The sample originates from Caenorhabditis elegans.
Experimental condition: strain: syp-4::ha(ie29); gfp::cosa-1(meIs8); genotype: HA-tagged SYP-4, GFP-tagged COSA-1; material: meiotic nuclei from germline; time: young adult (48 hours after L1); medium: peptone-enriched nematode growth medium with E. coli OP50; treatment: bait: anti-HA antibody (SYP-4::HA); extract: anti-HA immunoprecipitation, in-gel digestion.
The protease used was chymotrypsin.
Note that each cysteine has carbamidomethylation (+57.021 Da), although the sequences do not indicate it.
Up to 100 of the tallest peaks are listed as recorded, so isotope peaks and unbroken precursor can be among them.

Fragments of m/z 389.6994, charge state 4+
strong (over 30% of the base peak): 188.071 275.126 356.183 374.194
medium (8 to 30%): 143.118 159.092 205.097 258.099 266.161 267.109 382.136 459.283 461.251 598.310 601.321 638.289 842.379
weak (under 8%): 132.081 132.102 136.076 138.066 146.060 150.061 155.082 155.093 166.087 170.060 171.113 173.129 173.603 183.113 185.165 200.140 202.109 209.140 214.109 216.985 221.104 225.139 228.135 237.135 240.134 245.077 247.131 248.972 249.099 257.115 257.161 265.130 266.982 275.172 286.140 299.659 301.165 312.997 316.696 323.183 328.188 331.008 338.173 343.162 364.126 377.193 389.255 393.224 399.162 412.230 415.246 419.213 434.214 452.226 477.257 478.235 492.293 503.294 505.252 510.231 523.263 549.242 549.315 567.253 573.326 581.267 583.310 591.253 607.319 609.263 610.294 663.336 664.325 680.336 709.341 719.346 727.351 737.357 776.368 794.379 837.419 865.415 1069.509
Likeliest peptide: HHVIGGLDEHKGAW [almost certain]
Formula: C70H102N22O19 | Theoretical neutral mass: 1554.7692 Da | Mass error: -0.4 ppm | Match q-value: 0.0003 | Protein match: Pyridine nucleotide-disulfide oxidoreductase domain-containing protein 2 (CELE_F37C4.6, O61196) | Neutral mass: 1554.768 Da | Residues the ladder does not order: K11-A13
Peak annotations: {"356.183": "b3-H2O", "275.126": "b2", "374.194": "b3", "159.092": "immonium W", "205.097": "y1", "461.251": "y4", "266.161": "int(HK)", "842.379": "y7", "598.310": "y5", "267.109": "int(EH)", "601.321": "b6", "382.136": "int(DEH)", "143.118": "int(IG-CO)", "247.131": "a2", "249.099": "int(EH-H2O)", "171.113": "int(IG)", "510.231": "int(DEHK)", "228.135": "int(IGG)", "138.066": "b2 2+", "709.341": "y6-H2O", "364.126": "int(DEH-H2O)", "237.135": "int(HV)", "209.140": "int(HV-CO)", "343.162": "int(GGLD)", "727.351": "y6", "1069.509": "y10", "452.226": "int(EHKG)", "286.140": "int(GLD)", "245.077": "int(DE)", "299.659": "y5 2+", "257.115": "b2-H2O", "478.235": "y8 2+", "573.326": "a6", "257.161": "int(KGA)", "583.310": "b6-H2O", "301.165": "b6 2+", "323.183": "int(HKG)"}